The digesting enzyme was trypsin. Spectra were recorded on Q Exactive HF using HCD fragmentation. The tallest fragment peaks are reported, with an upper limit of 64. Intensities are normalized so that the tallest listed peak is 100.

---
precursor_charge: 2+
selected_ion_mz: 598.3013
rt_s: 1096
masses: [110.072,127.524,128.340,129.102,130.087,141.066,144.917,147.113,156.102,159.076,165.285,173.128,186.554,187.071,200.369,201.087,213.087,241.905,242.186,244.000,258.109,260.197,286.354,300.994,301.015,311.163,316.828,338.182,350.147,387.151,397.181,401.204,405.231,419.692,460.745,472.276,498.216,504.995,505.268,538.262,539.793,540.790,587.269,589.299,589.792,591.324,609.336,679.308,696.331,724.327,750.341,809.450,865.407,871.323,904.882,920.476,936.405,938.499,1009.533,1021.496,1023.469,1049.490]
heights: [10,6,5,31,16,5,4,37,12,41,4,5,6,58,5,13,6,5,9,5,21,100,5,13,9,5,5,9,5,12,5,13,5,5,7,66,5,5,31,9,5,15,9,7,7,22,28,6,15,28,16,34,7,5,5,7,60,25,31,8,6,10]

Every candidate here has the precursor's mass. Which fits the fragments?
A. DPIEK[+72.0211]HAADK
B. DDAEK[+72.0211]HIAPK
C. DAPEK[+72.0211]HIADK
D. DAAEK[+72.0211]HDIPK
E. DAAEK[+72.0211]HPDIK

E fits best. Matched b and y fragment ions: 4 for A, 3 for B, 7 for C, 15 for D and 17 for E.

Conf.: good, 90%
Peak identities: 110.072 H immonium, 129.102 y1-H2O, 130.087 y1-NH3, 147.113 y1, 159.076 a2, 187.071 b2, 201.087 internal-AE, 213.087 internal-PD, 242.186 y2-H2O, 258.109 b3, 260.197 y2, 338.182 internal-K[+72.0211]H, 350.147 internal-HPD, 387.151 b4, 401.204 internal-AEK[+72.0211], 405.231 y6²⁺, 460.745 y7-H2O²⁺, 472.276 y4, 505.268 y8²⁺, 538.262 internal-AEK[+72.0211]H, 540.790 y9²⁺, 587.269 b5, 589.299 precursor-H2O²⁺, 589.792 precursor-NH3²⁺, 591.324 y5-H2O, 609.336 y5, 696.331 a6, 724.327 b6, 809.450 y6, 920.476 y7-H2O, 936.405 b8, 938.499 y7, 1009.533 y8, 1021.496 a9, 1049.490 b9